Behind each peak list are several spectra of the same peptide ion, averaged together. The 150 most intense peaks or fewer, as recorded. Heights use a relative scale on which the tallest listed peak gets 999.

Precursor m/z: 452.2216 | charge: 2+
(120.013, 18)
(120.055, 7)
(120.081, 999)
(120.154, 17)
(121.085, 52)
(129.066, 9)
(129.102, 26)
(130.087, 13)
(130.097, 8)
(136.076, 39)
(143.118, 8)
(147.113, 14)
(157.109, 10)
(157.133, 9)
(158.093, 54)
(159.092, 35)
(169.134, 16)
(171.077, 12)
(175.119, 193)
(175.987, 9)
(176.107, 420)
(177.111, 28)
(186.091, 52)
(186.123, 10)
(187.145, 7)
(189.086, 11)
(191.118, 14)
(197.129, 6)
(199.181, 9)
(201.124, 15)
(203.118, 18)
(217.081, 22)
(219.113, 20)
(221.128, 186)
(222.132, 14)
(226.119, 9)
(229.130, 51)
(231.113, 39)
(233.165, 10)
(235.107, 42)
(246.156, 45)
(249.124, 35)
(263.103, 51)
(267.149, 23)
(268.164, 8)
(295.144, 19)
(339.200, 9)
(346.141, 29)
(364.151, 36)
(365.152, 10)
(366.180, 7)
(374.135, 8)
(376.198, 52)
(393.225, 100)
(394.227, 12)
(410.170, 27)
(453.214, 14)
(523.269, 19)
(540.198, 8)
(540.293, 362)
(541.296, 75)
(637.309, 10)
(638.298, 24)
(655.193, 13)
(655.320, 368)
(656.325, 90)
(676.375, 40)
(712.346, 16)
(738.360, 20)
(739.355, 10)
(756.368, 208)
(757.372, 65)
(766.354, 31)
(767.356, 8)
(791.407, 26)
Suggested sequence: FTDFFAR
Confidence: 99%
Also possible: -
Modified residues: none
Molecular formula: C44H58N10O11
Calculated mass: 902.4287 Da
Explained intensity: 77%
Bond coverage: 6 of 6
Source protein: Acyl-[acyl-carrier-protein]--UDP-N-acetylglucosamine O-acyltransferase (lpxA, P0A722)
Residues: 249-255
Organism: Escherichia coli
Order not shown by the fragments: none
Fragment assignments: imm. F at 120.081, imm. F+i at 121.085, y1-H2O at 157.109, y1-NH3 at 158.093, y1 at 175.119, internal-TD-CO at 189.086, internal-FA-CO at 191.118, internal-TD at 217.081, internal-FA at 219.113, a2 at 221.128, a2+i at 222.132, y2-NH3 at 229.130, b2-H2O at 231.113, internal-DF-CO at 235.107, y2 at 246.156, b2 at 249.124, internal-DF at 263.103, internal-FF-CO at 267.149, internal-FF at 295.144, b3-H2O at 346.141, b3 at 364.151, b3+i at 365.152, internal-FFA at 366.180, y3-NH3 at 376.198, y3 at 393.225, y3+i at 394.227, internal-DFF at 410.170, y4-NH3 at 523.269, y4 at 540.293, y4+i at 541.296, y5-H2O at 637.309, y5-NH3 at 638.298, y5 at 655.320, y5+i at 656.325, y6-H2O at 738.360, y6-H2O+i at 739.355, y6 at 756.368, y6+i at 757.372

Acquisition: The sample derives from Escherichia coli. Fragmentation method: HCD.